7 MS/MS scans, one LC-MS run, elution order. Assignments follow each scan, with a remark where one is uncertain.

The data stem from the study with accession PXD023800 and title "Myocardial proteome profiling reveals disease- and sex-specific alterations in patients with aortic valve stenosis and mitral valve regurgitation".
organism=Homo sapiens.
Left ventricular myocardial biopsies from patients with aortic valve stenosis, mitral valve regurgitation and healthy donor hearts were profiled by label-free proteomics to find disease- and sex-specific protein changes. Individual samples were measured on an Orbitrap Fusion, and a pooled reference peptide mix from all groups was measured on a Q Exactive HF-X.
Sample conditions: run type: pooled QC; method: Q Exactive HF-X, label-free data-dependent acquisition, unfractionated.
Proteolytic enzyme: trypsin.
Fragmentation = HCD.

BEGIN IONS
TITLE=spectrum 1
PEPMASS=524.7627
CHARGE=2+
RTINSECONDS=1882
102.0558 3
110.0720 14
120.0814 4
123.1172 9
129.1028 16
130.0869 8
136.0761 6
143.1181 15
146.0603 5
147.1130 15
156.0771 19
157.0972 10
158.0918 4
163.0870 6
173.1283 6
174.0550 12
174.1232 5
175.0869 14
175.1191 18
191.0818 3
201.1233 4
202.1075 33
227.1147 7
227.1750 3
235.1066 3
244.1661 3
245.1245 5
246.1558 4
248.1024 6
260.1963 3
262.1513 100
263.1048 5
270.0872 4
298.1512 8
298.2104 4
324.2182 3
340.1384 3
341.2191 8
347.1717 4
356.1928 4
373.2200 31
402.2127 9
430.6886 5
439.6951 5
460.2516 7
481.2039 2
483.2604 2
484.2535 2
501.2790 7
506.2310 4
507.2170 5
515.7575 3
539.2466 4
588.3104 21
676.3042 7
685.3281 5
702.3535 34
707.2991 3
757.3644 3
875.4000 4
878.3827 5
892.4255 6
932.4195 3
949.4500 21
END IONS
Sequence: VGW[Trp->Kynurenin]NSQPTR (90%)
Neutral mass: 1047.511 Da; Order not shown by the fragments: P7-T8
Marked peaks:
ion	m/z
y1 +R	175.1191
y3 +PT	373.2200
y4 +Q	501.2790
y5 +S	588.3104
y6 +N	702.3535
y7 +W[Trp->Kynurenin]	892.4255
y8 +G	949.4500
b2 +VG	157.0972
b3 +W[Trp->Kynurenin]	347.1717
b6 +NSQ	676.3042
y1-NH3	158.0918
y3-NH3	356.1928
y4-NH3	484.2535
y6-NH3	685.3281
y7-NH3	875.4000
y8-NH3	932.4195
a2	129.1028
precursor-H2O²⁺	515.7575

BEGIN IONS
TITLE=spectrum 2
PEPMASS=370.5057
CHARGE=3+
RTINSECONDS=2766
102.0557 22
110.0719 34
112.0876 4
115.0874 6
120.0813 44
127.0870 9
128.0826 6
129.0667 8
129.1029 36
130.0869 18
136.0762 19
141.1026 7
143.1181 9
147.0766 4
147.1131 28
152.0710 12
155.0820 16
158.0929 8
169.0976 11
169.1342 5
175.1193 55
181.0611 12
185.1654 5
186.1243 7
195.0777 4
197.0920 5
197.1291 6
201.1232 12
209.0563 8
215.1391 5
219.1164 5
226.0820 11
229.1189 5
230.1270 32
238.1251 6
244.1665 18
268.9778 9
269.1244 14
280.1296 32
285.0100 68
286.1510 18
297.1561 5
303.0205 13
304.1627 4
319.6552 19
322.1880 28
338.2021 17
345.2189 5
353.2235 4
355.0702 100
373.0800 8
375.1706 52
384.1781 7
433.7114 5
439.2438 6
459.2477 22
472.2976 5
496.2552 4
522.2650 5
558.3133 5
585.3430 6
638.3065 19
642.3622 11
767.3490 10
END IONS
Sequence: not identified
Neutral mass: 1108.495 Da

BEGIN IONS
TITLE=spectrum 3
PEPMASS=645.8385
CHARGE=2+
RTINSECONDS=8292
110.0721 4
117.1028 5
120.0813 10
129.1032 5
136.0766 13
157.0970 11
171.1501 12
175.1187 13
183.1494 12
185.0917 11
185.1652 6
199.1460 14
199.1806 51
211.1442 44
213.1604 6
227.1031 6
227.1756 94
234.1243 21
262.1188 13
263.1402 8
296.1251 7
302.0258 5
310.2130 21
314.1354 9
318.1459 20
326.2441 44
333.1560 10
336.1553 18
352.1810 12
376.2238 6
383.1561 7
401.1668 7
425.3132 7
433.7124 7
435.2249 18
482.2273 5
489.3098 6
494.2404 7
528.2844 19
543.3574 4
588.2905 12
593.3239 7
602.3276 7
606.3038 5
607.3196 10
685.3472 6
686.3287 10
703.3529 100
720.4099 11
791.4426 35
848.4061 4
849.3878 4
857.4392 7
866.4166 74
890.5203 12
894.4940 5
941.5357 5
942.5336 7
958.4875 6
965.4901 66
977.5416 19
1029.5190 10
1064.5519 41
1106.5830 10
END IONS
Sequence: SPESVALIW[Trp->Kynurenin]ER (90%)
Neutral mass: 1289.662 Da; Order not shown by the fragments: W9-E10
Marked peaks:
ion	m/z
y1 +R	175.1187
y3 +W[Trp->Kynurenin]E	494.2404
y4 +I	607.3196
y5 +L	720.4099
y6 +A	791.4426
y7 +V	890.5203
y8 +S	977.5416
y9 +E	1106.5830
y10²⁺ +P	602.3276
b2 +SP	185.0917
b3 +E	314.1354
b4 +S	401.1668
y10-H2O²⁺	593.3239
b3-H2O	296.1251
b4-H2O	383.1561
b5-H2O	482.2273
a2	157.0970

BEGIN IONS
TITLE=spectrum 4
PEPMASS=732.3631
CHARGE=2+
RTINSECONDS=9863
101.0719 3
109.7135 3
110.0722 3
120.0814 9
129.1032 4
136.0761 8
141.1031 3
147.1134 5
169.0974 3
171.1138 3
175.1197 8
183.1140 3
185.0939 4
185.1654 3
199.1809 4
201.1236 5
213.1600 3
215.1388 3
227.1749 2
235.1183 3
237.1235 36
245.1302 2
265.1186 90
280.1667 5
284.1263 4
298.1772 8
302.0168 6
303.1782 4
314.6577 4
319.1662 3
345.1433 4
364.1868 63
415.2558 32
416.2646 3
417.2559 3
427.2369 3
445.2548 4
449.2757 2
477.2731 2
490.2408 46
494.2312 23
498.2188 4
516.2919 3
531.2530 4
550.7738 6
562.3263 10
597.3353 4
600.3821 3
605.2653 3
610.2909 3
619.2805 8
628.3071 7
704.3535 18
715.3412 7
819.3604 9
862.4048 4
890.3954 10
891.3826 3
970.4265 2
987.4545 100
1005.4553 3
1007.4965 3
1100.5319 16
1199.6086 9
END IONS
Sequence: TYVLPADVDPW[Dioxidation]R (90%)
Neutral mass: 1462.712 Da; Order not shown by the fragments: T1-Y2, D7-V8, P10-W11
Marked peaks:
ion	m/z
y1 +R	175.1197
y3 +PW[Dioxidation]	490.2408
y4 +D	605.2653
y6 +DV	819.3604
y7 +A	890.3954
y8 +P	987.4545
y8²⁺	494.2312
y9 +L	1100.5319
y9²⁺	550.7738
y10 +V	1199.6086
b2 +TY	265.1186
b3 +V	364.1868
b4 +L	477.2731
y8-NH3	970.4265
a2	237.1235
a4	449.2757
internal-PA-CO	141.1031
internal-PA	169.0974
internal-VL-CO	185.1654
internal-VL	213.1600
internal-PAD	284.1263
internal-PADVD	498.2188
Y immonium	136.0761

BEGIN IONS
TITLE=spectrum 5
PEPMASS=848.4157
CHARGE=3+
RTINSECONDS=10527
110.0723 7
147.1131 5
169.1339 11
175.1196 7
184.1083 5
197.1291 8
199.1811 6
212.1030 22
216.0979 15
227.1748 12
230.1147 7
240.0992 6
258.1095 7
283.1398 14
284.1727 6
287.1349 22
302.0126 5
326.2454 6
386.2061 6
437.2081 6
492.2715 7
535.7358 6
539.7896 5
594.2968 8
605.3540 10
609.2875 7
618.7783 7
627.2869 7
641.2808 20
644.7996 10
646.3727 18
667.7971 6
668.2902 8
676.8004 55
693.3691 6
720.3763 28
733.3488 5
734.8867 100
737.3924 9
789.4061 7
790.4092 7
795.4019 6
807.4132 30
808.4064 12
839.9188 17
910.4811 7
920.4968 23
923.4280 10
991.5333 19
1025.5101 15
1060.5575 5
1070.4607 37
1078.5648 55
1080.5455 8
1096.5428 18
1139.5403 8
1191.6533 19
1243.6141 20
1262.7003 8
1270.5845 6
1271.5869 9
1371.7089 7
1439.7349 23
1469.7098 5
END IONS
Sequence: TNAVAHVDDM[Oxidation]PNALSALSDLHAHK (99%)
Neutral mass: 2542.225 Da; Order not shown by the fragments: T1-N2, A5-H6, P11-N12, H21-A22
Marked peaks:
ion	m/z
y1 +K	147.1131
y2 +H	284.1727
y4 +HA	492.2715
y5 +L	605.3540
y6 +D	720.3763
y7 +S	807.4132
y8 +L	920.4968
y9 +A	991.5333
y10 +S	1078.5648
y10²⁺	539.7896
y11 +L	1191.6533
y12 +A	1262.7003
y14²⁺ +PN	737.3924
b2 +TN	216.0979
b3 +A	287.1349
b4 +V	386.2061
b6 +AH	594.2968
b7 +V	693.3691
b8 +D	808.4064
b9 +D	923.4280
b10 +M[Oxidation]	1070.4607
b10²⁺	535.7358
b12²⁺ +PN	641.2808
b13²⁺ +A	676.8004
b14²⁺ +L	733.3488
y7-H2O	789.4061
y10-H2O	1060.5575
b13-H2O²⁺	667.7971
b13-NH3²⁺	668.2902
internal-PN-CO	184.1083
internal-PN	212.1030
internal-PNA	283.1398
H immonium	110.0723
y7-H2O isotope	790.4092

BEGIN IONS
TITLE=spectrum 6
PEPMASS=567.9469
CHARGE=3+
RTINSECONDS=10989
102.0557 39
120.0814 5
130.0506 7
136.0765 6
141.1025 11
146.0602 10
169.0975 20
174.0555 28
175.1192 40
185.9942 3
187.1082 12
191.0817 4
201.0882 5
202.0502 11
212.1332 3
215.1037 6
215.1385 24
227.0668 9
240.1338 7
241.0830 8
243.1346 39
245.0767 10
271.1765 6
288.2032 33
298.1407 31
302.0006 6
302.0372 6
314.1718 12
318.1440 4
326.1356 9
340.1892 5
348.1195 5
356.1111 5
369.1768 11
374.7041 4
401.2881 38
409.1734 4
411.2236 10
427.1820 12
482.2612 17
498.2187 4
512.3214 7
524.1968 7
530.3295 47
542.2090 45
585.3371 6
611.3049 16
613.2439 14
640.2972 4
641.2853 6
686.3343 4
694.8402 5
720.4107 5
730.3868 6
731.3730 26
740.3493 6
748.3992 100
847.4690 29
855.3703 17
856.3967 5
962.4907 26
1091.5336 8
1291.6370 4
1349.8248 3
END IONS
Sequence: LEAPAEEDVW[Dioxidation]EILR (90%)
Neutral mass: 1700.819 Da; Order not shown by the fragments: L1-E2
Marked peaks:
ion	m/z
y1 +R	175.1192
y2 +L	288.2032
y3 +I	401.2881
y4 +E	530.3295
y5 +W[Dioxidation]	748.3992
y5²⁺	374.7041
y6 +V	847.4690
y7 +D	962.4907
y8 +E	1091.5336
y11²⁺ +PAE	694.8402
b2 +LE	243.1346
b3 +A	314.1718
b4 +P	411.2236
b5 +A	482.2612
b6 +E	611.3049
b7 +E	740.3493
b8 +D	855.3703
y2-NH3	271.1765
y4-H2O	512.3214
y5-H2O	730.3868
y5-NH3	731.3730
a2	215.1385
internal-AP-CO	141.1025
internal-AP	169.0975
internal-DV-CO	187.1082
internal-EA	201.0882
internal-DV	215.1037
internal-ED-H2O	227.0668
internal-APA	240.1338
internal-ED	245.0767
internal-EAP	298.1407
internal-VW[Dioxidation]	318.1440
internal-W[Dioxidation]E	348.1195
internal-EAPA	369.1768
internal-PAEE	427.1820
internal-PAEED	542.2090
E immonium	102.0557

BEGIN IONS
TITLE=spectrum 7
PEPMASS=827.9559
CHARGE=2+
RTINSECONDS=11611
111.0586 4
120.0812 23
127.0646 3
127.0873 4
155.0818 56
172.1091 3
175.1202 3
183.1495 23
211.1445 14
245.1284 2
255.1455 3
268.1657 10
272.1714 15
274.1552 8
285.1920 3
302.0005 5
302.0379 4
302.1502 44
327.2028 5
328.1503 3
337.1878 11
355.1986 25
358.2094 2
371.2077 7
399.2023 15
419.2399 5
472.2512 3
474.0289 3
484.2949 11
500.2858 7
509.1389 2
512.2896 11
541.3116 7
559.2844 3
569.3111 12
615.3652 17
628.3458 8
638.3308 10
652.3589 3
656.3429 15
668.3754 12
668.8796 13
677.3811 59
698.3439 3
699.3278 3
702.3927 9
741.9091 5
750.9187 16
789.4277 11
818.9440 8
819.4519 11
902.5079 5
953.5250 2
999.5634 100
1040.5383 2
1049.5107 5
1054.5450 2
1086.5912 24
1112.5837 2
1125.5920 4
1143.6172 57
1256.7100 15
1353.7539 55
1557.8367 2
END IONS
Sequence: PGFPLGSPLSSPVFPR (99%)
Neutral mass: 1653.897 Da; Order not shown by the fragments: P12-V13
Marked peaks:
ion	m/z
y1 +R	175.1202
y2 +P	272.1714
y3 +F	419.2399
y5 +PV	615.3652
y6 +S	702.3927
y7 +S	789.4277
y8 +L	902.5079
y9 +P	999.5634
y9²⁺	500.2858
y10 +S	1086.5912
y11 +G	1143.6172
y12 +L	1256.7100
y13 +P	1353.7539
y13²⁺	677.3811
y14²⁺ +F	750.9187
y15 +G	1557.8367
b2 +PG	155.0818
b3 +F	302.1502
b4 +P	399.2023
b5 +L	512.2896
b6 +G	569.3111
b7 +S	656.3429
b10 +PLS	953.5250
b11 +S	1040.5383
y2-NH3	255.1455
y11-H2O	1125.5920
y13-H2O²⁺	668.3754
y13-NH3²⁺	668.8796
y14-H2O²⁺	741.9091
b7-H2O	638.3308
a2	127.0873
a3	274.1552
a4	371.2077
a5	484.2949
a6	541.3116
a7	628.3458
precursor-H2O²⁺	818.9440
precursor-NH3²⁺	819.4519
internal-PL-CO	183.1495
internal-PL	211.1445
internal-FP	245.1284
internal-PLG	268.1657
internal-PLGS	355.1986
F immonium	120.0812